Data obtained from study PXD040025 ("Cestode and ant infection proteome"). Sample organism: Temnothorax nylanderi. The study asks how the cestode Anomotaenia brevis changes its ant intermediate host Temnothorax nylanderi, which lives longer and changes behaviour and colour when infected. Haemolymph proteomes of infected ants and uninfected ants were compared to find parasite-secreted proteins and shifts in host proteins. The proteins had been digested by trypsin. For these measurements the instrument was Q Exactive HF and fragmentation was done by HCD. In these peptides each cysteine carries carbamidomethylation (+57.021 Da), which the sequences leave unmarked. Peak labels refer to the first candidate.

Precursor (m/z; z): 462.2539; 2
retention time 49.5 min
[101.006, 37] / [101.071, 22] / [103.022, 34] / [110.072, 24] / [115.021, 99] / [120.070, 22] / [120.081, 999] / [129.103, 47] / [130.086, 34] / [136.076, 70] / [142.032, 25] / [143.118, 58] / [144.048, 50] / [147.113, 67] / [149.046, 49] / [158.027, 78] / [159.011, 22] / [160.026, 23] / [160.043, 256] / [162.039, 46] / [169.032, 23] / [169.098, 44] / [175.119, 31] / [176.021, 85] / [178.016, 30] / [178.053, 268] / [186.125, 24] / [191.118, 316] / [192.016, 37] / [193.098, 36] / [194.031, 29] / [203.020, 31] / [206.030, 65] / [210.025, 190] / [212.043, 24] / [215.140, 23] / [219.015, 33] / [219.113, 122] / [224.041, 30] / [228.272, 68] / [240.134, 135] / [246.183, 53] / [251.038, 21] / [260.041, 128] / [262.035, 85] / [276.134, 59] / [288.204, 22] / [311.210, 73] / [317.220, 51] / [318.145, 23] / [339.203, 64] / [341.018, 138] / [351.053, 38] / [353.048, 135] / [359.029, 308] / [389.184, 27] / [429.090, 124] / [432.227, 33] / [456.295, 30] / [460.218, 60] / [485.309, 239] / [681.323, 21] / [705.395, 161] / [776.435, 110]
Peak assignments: 147.113 y1 +K; 246.183 y2 +V; 317.220 y3 +A; 485.309 y5 +PA; 705.395 y7 +GY; 776.435 y8 +A; 219.113 b2 +FA; 276.134 b3 +G; 129.103 y1-H2O; 130.086 y1-NH3; 191.118 a2; 240.134 int PAA; 318.145 int GYP; 339.203 int PAAV; 389.184 int AGYP; 120.081 immonium F; 136.076 immonium Y
Top hit: FAGYPAAVK
Conf.: 0.99
Modified residues: none
Molecular formula: C45H66N10O11
Precursor mass error: +2.2 ppm
Share of listed intensity explained: 45%
Bond coverage: 7 of 8
Order not shown by the fragments: P5-A6